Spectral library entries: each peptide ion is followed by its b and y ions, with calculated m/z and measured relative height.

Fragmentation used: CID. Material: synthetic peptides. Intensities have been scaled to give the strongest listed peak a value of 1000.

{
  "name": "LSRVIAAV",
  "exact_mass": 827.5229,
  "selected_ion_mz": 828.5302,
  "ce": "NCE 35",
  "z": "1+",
  "productMz": [357.224, 373.245, 456.293, 472.313, 569.377, 628.414, 640.414, 711.451, 715.446],
  "rel_int": [380, 10, 170, 10, 200, 180, 410, 1000, 70],
  "ann": ["b3", "y4", "b4", "y5", "b5", "y6", "b6", "b7", "y7"]
}

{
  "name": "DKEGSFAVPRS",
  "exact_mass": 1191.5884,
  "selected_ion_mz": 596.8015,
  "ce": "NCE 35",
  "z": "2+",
  "productMz": [244.129, 262.151, 359.204, 373.172, 430.193, 458.272, 466.230, 475.241, 517.225, 529.309, 539.288, 544.280, 664.294, 676.378, 735.331, 763.410, 820.431, 834.399, 931.452, 949.474],
  "rel_int": [154, 38, 942, 289, 96, 423, 19, 19, 115, 519, 1000, 711, 135, 423, 212, 250, 1000, 673, 308, 981],
  "ann": ["b2", "y2", "y3", "b3", "b4", "y4", "b9++", "y9++", "b5", "y5", "y10++", "b10++", "b6", "y6", "b7", "y7", "y8", "b8", "b9", "y9"]
}

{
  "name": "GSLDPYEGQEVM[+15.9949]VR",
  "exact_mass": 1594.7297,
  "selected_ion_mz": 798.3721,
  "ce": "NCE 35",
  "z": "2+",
  "productMz": [274.187, 373.172, 421.223, 470.225, 520.291, 612.290, 633.288, 649.334, 669.803, 726.345, 762.330, 769.861, 777.392, 819.352, 834.414, 947.411, 963.456, 1076.453, 1126.520, 1175.521, 1223.573, 1322.557, 1338.599, 1421.625],
  "rel_int": [20, 60, 80, 10, 70, 1000, 50, 110, 210, 60, 180, 10, 50, 20, 360, 50, 170, 40, 50, 60, 330, 20, 40, 20],
  "ann": ["y2", "b4", "y3", "b5", "y4", "y10++", "b6", "y5", "y11++", "y12++", "b7", "y13++", "y6", "b8", "y7", "b9", "y8", "b10", "y9", "b11", "y10", "b12", "y11", "b13"]
}

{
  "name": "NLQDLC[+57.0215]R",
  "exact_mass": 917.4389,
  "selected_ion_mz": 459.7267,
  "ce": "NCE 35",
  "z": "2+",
  "productMz": [175.119, 228.134, 335.150, 346.163, 356.193, 402.705, 448.234, 471.220, 563.261, 584.304, 691.319, 744.334, 804.403],
  "rel_int": [80, 250, 110, 140, 160, 170, 90, 30, 570, 40, 1000, 20, 20],
  "ann": ["y1", "b2", "y2", "y5++", "b3", "y6++", "y3", "b4", "y4", "b5", "y5", "b6", "y6"]
}

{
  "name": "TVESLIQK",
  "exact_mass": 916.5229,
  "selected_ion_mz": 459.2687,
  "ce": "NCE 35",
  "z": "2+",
  "productMz": [147.113, 201.123, 275.171, 330.166, 359.211, 388.255, 408.745, 501.340, 588.372, 643.366, 717.414, 771.425],
  "rel_int": [10, 260, 20, 40, 20, 30, 20, 10, 130, 10, 1000, 20],
  "ann": ["y1", "b2", "y2", "b3", "y6++", "y3", "y7++", "y4", "y5", "b6", "y6", "b7"]
}

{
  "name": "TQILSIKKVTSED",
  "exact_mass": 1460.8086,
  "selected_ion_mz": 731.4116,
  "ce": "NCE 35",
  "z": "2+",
  "productMz": [230.114, 263.087, 339.669, 343.198, 350.119, 451.167, 456.282, 456.797, 503.774, 506.332, 543.314, 550.235, 556.856, 560.316, 600.372, 616.858, 656.398, 664.893, 678.330, 680.888, 784.493, 806.425, 912.588, 919.509, 1006.542, 1011.656, 1112.704, 1119.626, 1199.736, 1232.710],
  "rel_int": [818, 91, 91, 909, 227, 273, 318, 227, 182, 45, 455, 364, 364, 591, 636, 591, 1000, 273, 864, 273, 45, 864, 182, 455, 1000, 455, 182, 591, 45, 227],
  "ann": ["b2", "y2", "y6++", "b3", "y3", "y4", "b4", "b8++", "y9++", "b9++", "b5", "y5", "b10++", "y10++", "b11++", "y11++", "b6", "b12++", "y6", "y12++", "b7", "y7", "b8", "y8", "y9", "b9", "b10", "y10", "b11", "y11"]
}

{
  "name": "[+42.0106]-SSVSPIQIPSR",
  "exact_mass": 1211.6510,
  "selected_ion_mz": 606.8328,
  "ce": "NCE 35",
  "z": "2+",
  "productMz": [175.119, 262.151, 300.677, 316.150, 357.219, 359.204, 403.182, 405.745, 449.261, 472.288, 498.795, 500.235, 542.311, 600.346, 613.319, 713.430, 741.378, 810.483, 854.462, 897.515, 951.515, 1038.547],
  "rel_int": [20, 40, 10, 240, 30, 710, 460, 120, 210, 270, 40, 40, 180, 70, 60, 30, 120, 1000, 670, 670, 10, 10],
  "ann": ["y1", "y2", "y5++", "b3", "y6++", "y3", "b4", "y7++", "y8++", "y4", "y9++", "b5", "y10++", "y5", "b6", "y6", "b7", "y7", "b8", "y8", "b9", "b10"]
}

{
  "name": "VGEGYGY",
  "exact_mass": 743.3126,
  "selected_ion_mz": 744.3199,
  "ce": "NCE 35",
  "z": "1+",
  "productMz": [239.103, 286.140, 343.161, 402.166, 459.187, 506.225, 563.246, 588.230, 645.251],
  "rel_int": [114, 68, 114, 239, 216, 1000, 398, 307, 193],
  "ann": ["y2", "b3", "b4", "y3", "y4", "b5", "b6", "y5", "y6"]
}

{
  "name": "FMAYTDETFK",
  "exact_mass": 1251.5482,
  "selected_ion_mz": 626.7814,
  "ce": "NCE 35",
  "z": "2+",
  "productMz": [279.116, 320.153, 350.153, 395.229, 487.727, 513.217, 524.271, 553.247, 614.264, 639.298, 729.291, 740.346, 858.334, 903.409, 974.447, 1105.487, 1106.450],
  "rel_int": [220, 40, 130, 20, 30, 70, 30, 40, 20, 50, 30, 250, 10, 300, 1000, 30, 30],
  "ann": ["b2", "y5++", "b3", "y3", "y8++", "b4", "y4", "y9++", "b5", "y5", "b6", "y6", "b7", "y7", "y8", "y9", "b9"]
}

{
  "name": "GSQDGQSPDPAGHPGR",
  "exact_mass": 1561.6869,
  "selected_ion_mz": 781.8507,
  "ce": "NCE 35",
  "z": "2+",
  "productMz": [329.193, 388.146, 452.225, 466.252, 495.741, 523.274, 573.226, 588.281, 594.311, 645.795, 660.258, 691.363, 709.824, 753.340, 757.311, 806.390, 872.338, 903.443, 990.475, 1040.428, 1097.449, 1118.534, 1175.555, 1234.508, 1290.582, 1388.583],
  "rel_int": [210, 20, 20, 40, 20, 90, 50, 240, 10, 30, 90, 1000, 20, 20, 10, 20, 300, 270, 200, 30, 20, 20, 60, 260, 20, 10],
  "ann": ["y3", "b4", "y9++", "y4", "y10++", "y5", "b6", "y12++", "y6", "y13++", "b7", "y7", "y14++", "y15++", "b8", "y8", "b9", "y9", "y10", "b11", "b12", "y11", "y12", "b13", "y13", "b15"]
}

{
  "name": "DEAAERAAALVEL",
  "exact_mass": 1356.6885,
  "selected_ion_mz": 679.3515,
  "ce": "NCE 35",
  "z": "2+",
  "productMz": [245.077, 261.145, 316.114, 360.213, 372.170, 443.207, 473.297, 486.280, 499.749, 516.194, 521.798, 544.334, 549.283, 557.317, 613.804, 615.371, 621.838, 672.295, 743.332, 814.369, 842.509, 885.406, 971.552, 998.490, 1042.589, 1097.559, 1113.626, 1226.601],
  "rel_int": [10, 100, 10, 160, 20, 30, 90, 20, 170, 30, 20, 90, 360, 100, 1000, 340, 100, 30, 40, 150, 20, 200, 60, 500, 20, 490, 40, 20],
  "ann": ["b2", "y2", "b3", "y3", "b7++", "b9++", "y4", "y9++", "b10++", "b5", "y10++", "y5", "b11++", "y11++", "b12++", "y6", "y12++", "b6", "b7", "b8", "y8", "b9", "y9", "b10", "y10", "b11", "y11", "b12"]
}

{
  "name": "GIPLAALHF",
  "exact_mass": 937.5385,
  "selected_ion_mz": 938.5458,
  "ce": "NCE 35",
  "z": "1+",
  "productMz": [303.145, 381.250, 416.229, 452.287, 487.266, 523.324, 558.303, 636.408, 671.388, 768.440, 773.467, 881.524],
  "rel_int": [130, 30, 90, 50, 70, 380, 110, 350, 10, 970, 1000, 120],
  "ann": ["y2", "b4", "y3", "b5", "y4", "b6", "y5", "b7", "y6", "y7", "b8", "y8"]
}

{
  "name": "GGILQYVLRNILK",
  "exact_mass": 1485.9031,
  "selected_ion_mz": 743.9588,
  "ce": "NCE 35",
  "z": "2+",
  "productMz": [228.134, 260.197, 341.218, 373.281, 428.292, 469.277, 487.324, 500.801, 509.824, 557.822, 573.853, 614.364, 630.395, 632.340, 643.425, 670.906, 686.937, 715.448, 731.409, 756.509, 844.493, 855.577, 1000.594, 1018.641, 1114.637, 1146.699, 1227.721, 1259.783, 1340.805],
  "rel_int": [103, 206, 162, 44, 44, 103, 250, 412, 15, 279, 177, 559, 353, 177, 456, 44, 118, 1000, 162, 427, 191, 412, 618, 750, 456, 382, 912, 74, 985],
  "ann": ["b3", "y2", "b4", "y3", "y7++", "b5", "y4", "b9++", "y8++", "b10++", "y9++", "b11++", "y10++", "b6", "y5", "b12++", "y11++", "y12++", "b7", "y6", "b8", "y7", "b9", "y8", "b10", "y9", "b11", "y10", "b12"]
}